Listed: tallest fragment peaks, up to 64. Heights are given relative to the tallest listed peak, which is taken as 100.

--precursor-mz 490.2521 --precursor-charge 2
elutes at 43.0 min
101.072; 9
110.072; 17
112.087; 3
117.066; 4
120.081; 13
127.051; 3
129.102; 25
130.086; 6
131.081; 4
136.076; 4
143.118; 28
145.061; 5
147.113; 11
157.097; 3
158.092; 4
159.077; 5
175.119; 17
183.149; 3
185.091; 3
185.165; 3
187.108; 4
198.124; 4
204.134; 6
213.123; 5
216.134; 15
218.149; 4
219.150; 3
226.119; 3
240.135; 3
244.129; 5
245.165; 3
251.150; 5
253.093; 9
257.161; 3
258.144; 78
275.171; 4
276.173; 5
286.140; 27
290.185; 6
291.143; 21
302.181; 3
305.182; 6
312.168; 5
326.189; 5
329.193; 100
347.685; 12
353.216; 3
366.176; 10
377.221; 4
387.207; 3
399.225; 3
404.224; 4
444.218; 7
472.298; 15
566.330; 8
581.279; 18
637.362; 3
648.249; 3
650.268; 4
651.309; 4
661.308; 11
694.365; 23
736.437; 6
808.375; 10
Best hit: [+57.0215]-DIIHDPGR - 50% or D[+57.0215]IIHDPGR - 40%
Protein: Large ribosomal subunit protein uL2 (RPL8, P62917)
Location: 47-54
Neutral mass: 978.490 Da
Fragment matches for the leading candidate: 110.072 [immonium H] | 112.087 [immonium R-NH3] | 145.061 [a1] | 158.092 [y1-NH3] | 175.119 [y1] | 251.150 [int. IH] | 253.093 [int. HD] | 258.144 [a2] | 286.140 [b2] | 291.143 [y5²⁺] | 312.168 [y3-NH3] | 329.193 [y3] | 347.685 [y6²⁺] | 366.176 [int. IHD] | 399.225 [b3] | 404.224 [y7²⁺] | 444.218 [y4] | 581.279 [y5] | 651.309 [b5] | 694.365 [y6]

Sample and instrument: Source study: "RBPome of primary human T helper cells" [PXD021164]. The specimen is from Homo sapiens. Conditions of this sample: material: CD4+ T helper cells (TH0 culture); treatment: UV crosslinking; extract: oligo-dT RNA interactome capture eluate, RNase treated. Digestion: trypsin. The fragmentation method was HCD, and the measurements were made on Q Exactive HF.